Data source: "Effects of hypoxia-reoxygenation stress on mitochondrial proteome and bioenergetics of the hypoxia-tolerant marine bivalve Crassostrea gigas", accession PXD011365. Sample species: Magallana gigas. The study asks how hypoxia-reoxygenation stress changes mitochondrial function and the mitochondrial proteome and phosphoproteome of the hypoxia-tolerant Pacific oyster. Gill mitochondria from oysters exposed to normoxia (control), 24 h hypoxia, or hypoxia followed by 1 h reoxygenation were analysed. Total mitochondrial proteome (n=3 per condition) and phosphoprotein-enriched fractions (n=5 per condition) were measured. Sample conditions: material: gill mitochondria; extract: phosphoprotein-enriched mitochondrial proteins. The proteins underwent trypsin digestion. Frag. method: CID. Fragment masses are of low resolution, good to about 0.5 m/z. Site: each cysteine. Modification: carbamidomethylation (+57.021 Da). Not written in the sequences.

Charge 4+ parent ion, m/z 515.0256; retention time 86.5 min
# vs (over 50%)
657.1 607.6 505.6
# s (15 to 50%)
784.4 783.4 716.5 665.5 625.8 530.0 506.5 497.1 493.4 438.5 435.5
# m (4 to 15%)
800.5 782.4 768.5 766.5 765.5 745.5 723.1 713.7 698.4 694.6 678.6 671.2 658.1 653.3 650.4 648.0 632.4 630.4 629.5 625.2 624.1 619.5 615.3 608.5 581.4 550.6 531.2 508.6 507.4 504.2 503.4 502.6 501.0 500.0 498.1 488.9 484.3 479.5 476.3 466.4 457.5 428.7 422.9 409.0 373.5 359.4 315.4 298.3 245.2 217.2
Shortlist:
- AKESSEIVLDKGTELFYK - 0.99
Modifications: none
Precursor error: +0.2 ppm
Share of listed intensity explained: 28%
From protein: Aspartyl/asparaginy/proline hydroxylase domain-containing protein (A0A8W8NGA4)
Residues: 114-131
Organism: Magallana gigas
Stretches of unproven order: A1-S5, K11-G12, T13-K18
Peaks accounted for: [(422.9, "b_8^2"), (479.5, "b_9^2"), (493.4, "y_8^2"), (503.4, "b_5"), (607.6, "y_10^2"), (615.3, "b_6-17"), (629.5, "b_12^2"), (632.4, "b_6"), (657.1, "y_11^2"), (713.7, "y_12^2"), (745.5, "b_7"), (782.4, "y_6-18"), (783.4, "y_6-17"), (800.5, "y_6")]